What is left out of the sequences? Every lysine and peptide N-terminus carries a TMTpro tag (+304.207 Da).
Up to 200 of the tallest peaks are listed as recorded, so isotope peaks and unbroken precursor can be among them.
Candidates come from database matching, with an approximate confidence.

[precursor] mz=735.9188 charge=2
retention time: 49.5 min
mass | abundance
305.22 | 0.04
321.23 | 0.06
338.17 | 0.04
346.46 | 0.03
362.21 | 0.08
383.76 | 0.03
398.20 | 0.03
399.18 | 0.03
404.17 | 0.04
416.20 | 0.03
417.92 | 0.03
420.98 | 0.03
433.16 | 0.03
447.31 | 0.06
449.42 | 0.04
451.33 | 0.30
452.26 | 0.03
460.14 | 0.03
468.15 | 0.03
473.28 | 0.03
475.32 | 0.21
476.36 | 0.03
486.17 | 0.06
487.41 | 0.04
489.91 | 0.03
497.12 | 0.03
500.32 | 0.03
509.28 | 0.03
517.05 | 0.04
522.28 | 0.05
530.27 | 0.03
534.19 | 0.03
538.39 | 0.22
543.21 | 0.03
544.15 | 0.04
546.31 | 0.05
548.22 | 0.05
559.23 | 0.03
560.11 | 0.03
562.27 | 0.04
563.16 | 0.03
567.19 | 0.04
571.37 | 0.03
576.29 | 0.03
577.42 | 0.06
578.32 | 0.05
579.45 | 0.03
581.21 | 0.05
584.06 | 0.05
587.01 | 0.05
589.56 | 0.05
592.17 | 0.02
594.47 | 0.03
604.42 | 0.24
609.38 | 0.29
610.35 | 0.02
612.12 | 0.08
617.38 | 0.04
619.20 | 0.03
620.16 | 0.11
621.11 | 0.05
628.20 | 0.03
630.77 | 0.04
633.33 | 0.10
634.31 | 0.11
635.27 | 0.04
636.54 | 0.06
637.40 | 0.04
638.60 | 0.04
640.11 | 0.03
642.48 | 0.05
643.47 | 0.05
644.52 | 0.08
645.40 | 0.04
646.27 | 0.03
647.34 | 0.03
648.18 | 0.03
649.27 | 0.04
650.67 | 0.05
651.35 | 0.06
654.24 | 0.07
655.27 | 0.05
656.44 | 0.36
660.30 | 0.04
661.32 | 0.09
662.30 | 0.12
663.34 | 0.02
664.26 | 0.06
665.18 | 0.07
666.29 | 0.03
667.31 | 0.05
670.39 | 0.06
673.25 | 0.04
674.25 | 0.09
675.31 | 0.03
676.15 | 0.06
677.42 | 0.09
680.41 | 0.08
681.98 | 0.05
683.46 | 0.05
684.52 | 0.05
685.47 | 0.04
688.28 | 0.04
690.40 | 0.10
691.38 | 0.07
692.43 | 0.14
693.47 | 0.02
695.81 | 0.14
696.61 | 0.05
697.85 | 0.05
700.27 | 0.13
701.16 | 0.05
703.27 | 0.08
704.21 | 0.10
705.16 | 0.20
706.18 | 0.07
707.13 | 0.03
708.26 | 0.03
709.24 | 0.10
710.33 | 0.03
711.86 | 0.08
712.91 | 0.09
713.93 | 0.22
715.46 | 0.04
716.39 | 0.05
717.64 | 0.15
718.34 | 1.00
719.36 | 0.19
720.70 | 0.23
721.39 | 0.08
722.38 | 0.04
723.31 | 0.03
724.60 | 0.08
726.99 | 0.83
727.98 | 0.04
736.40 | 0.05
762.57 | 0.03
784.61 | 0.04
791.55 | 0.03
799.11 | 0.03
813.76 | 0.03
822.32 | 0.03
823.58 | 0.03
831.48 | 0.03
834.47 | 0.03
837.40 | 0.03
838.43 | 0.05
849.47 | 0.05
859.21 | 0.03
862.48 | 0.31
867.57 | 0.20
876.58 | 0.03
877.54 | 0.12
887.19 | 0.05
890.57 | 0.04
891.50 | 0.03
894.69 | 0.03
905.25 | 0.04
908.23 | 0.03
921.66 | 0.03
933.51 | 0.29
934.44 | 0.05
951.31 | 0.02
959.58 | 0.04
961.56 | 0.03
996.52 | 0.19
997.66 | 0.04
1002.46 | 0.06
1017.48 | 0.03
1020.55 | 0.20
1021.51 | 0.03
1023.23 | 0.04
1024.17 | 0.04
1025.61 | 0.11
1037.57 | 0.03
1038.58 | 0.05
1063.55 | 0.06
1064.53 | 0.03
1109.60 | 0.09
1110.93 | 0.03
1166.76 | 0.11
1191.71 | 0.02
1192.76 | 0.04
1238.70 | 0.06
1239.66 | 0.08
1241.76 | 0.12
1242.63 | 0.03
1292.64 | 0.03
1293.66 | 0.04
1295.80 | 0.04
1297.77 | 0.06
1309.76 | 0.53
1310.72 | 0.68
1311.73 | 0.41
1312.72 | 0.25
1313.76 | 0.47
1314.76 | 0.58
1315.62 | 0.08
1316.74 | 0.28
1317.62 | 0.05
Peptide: GIEEEASK, fairly high, 95%
Modified residues: only the fixed ones | Formula: C51[13C]14H109N11[15N]4O22 | Intensity explained: 22% | Bond coverage: 6 of 7 | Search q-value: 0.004 | Source protein: Large ribosomal subunit protein eL24 (RpL24, Q9VJY6) | Taxon: Drosophila melanogaster | Observed mass: 1469.823 Da
What each peak is:
  726.99 prec-H2O^2+
  862.48 b5
  451.33 y1
  933.51 b6
  609.38 y3
  604.42 b3
  538.39 y2
  475.32 b2
  1020.55 b7
  867.57 y5
  996.52 y6
  1109.60 y7
  721.39 y4-NH3
  362.21 b1
  447.31 a2
  934.44 b6 isotope
  849.47 y5-H2O
  722.38 y4-NH3 isotope
  715.46 b4-H2O
  997.66 y6 isotope
  476.36 b2 isotope
  452.26 y1 isotope
  1021.51 b7 isotope
  610.35 y3 isotope

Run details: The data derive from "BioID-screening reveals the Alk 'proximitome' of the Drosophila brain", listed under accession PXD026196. Biological source: Drosophila melanogaster. The study maps proteins in proximity to the receptor tyrosine kinase Alk in the Drosophila larval brain by in vivo proximity labelling with BirA*, TurboID and miniTurbo fused to endogenous Alk via CRISPR/Cas9 knock-in. Biotinylated proteins were enriched on streptavidin and quantified by multiplexed TMTpro LC-MS/MS against control brains. Sample conditions: material: larval brain; extract: streptavidin pull-down of biotinylated proteins. Digestion protease: trypsin. Acquired on Orbitrap Fusion Lumos with CID. The fragment scans are low resolution (about ±0.5 m/z).